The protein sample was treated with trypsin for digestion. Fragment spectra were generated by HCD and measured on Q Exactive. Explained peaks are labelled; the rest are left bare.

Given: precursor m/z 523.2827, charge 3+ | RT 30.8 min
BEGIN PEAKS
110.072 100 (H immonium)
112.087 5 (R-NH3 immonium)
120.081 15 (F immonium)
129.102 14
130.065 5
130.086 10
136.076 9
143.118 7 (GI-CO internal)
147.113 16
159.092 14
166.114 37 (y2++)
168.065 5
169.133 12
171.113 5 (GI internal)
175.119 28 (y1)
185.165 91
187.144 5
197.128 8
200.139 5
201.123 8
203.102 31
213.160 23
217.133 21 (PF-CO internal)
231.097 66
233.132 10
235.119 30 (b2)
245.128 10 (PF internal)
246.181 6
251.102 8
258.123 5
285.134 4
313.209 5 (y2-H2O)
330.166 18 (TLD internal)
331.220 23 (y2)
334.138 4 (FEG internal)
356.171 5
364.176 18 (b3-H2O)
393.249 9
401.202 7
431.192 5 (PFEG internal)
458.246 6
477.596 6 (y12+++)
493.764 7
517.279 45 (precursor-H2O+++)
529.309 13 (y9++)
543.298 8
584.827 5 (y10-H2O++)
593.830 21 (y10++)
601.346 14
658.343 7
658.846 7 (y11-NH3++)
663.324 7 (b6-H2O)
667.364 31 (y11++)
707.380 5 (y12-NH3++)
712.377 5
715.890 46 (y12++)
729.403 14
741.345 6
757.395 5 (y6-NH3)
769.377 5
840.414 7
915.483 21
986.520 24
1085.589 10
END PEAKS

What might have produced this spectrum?
HPFEGILNTLDRR (prob. 0.99)